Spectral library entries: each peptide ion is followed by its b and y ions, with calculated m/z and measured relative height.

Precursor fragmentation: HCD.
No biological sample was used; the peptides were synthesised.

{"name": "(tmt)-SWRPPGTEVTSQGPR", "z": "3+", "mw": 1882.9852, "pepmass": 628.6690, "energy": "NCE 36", "mz": [175.119, 272.172, 317.202, 329.193, 330.195, 455.758, 457.252, 503.282, 506.282, 544.284, 564.786, 570.804, 613.312, 620.338, 645.331, 659.383, 670.862, 691.363, 714.378, 744.400, 778.407, 784.402, 806.918, 855.444, 873.442, 974.490, 1031.512, 1128.564, 1225.617], "intensity": [7499, 833, 2500, 2500, 4167, 833, 833, 2500, 833, 2500, 2500, 6664, 9999, 4167, 6664, 2500, 7499, 833, 4167, 7499, 7499, 3332, 6664, 4167, 4167, 3332, 5000, 4167, 8334], "assignment": ["y1", "y2", "b1", "y3", "b3 2+", "b6 2+", "y4", "b2", "b7 2+", "y5", "y11 2+", "b8 2+", "y12 2+", "b9 2+", "y6", "b3", "b10 2+", "y13 2+", "b11 2+", "y7", "b12 2+", "y14 2+", "b13 2+", "b14 2+", "y8", "y9", "y10", "y11", "y12"]}

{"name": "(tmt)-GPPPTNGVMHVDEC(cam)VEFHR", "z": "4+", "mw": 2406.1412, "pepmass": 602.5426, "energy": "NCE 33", "mz": [175.119, 230.127, 287.192, 312.178, 384.244, 459.246, 588.289, 609.319, 664.296, 679.398, 687.357, 716.366, 729.816, 779.350, 780.888, 807.861, 847.388, 850.462, 860.903, 864.883, 915.406, 963.933, 976.431, 1091.458, 1190.526, 1327.585], "intensity": [1999, 400, 9999, 800, 8500, 3401, 3701, 900, 2199, 900, 1800, 800, 1200, 600, 1600, 1700, 1100, 600, 900, 2600, 1000, 1100, 1400, 3000, 2199, 900], "assignment": ["y1", "y3 2+", "b1", "y2", "b2", "y3", "y4", "b10 2+", "y10 2+", "b5", "y5", "b12 2+", "y11 2+", "y12 2+", "b13 2+", "y13 2+", "y6", "b7", "b14 2+", "y14 2+", "y15 2+", "y16 2+", "y7", "y8", "y9", "y10"]}

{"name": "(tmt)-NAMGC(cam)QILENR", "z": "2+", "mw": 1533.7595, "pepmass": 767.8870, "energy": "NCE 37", "mz": [175.119, 289.162, 344.213, 415.250, 418.204, 531.289, 546.291, 603.312, 644.373, 763.343, 772.431, 891.401, 932.462, 989.483, 1004.485, 1117.570, 1120.524, 1191.561, 1246.612], "intensity": [9999, 9301, 7099, 6098, 1300, 1800, 5000, 3601, 1300, 3798, 1100, 9901, 1000, 4099, 4599, 1899, 3000, 3601, 1300], "assignment": ["y1", "y2", "b1", "b2", "y3", "y4", "b3", "b4", "y5", "b5", "y6", "b6", "y7", "y8", "b7", "b8", "y9", "y10", "b9"]}

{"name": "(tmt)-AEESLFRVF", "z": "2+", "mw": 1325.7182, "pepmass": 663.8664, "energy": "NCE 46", "mz": [166.086, 265.155, 301.207, 421.256, 430.250, 531.793, 559.292, 568.324, 646.325, 681.408, 759.409, 768.440, 897.483, 906.477, 1026.526], "intensity": [800, 400, 1800, 700, 3100, 400, 5898, 600, 9999, 200, 4099, 1700, 1000, 1100, 400], "assignment": ["y1", "y2", "b1", "y3", "b2", "b7 2+", "b3", "y4", "b4", "y5", "b5", "y6", "y7", "b6", "y8"]}

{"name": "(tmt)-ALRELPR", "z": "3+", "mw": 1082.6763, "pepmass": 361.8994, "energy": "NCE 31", "mz": [136.589, 175.119, 272.172, 285.700, 301.207, 350.221, 385.256, 392.245, 406.763, 414.291, 514.298], "intensity": [625, 6874, 9999, 5000, 7499, 8124, 5000, 1250, 7499, 5000, 6249], "assignment": ["y2 2+", "y1", "y2", "b3 2+", "b1", "b4 2+", "y3", "y6 2+", "b5 2+", "b2", "y4"]}

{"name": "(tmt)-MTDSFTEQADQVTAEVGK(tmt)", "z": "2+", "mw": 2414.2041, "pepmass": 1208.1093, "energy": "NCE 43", "mz": [361.211, 376.276, 433.297, 462.258, 532.366, 577.285, 661.408, 664.317, 732.445, 811.386, 833.493, 912.433, 1041.476, 1060.620, 1169.535, 1355.599, 1483.657], "intensity": [3401, 2600, 6098, 1700, 3000, 9999, 1400, 3701, 1200, 3000, 2099, 1899, 2300, 800, 1100, 1500, 500], "assignment": ["b1", "y1", "y2", "b2", "y3", "b3", "y4", "b4", "y5", "b5", "y6", "b6", "b7", "y8", "b8", "b10", "b11"]}

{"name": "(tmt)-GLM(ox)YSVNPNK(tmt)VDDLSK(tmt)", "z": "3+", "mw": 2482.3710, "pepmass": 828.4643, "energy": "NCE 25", "mz": [376.276, 576.392, 691.419, 737.438, 789.939, 794.459, 806.446, 839.474, 887.509, 896.987, 905.514, 954.500, 969.041, 1010.518, 1011.043], "intensity": [1666, 8334, 5000, 8334, 3332, 3332, 6664, 3332, 1666, 6664, 1666, 9999, 1666, 3332, 1666], "assignment": ["y1", "y3", "y4", "y9 2+", "b10 2+", "y10 2+", "y5", "b11 2+", "y12 2+", "b12 2+", "y6", "b13 2+", "y13 2+", "b7", "b14 2+"]}

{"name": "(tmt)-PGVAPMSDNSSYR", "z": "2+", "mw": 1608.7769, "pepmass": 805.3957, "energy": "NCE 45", "mz": [175.119, 327.223, 338.182, 384.244, 425.214, 483.313, 512.246, 554.350, 626.289, 651.403, 741.316, 782.443, 828.348, 984.502, 1056.442, 1127.479, 1226.547, 1435.672], "intensity": [7499, 400, 1500, 9198, 1400, 9701, 1600, 8300, 9999, 500, 800, 1100, 600, 1100, 1300, 700, 300, 400], "assignment": ["y1", "b1", "y2", "b2", "y3", "b3", "y4", "b4", "y5", "b5", "y6", "b6", "y7", "b8", "y9", "y10", "y11", "b12"]}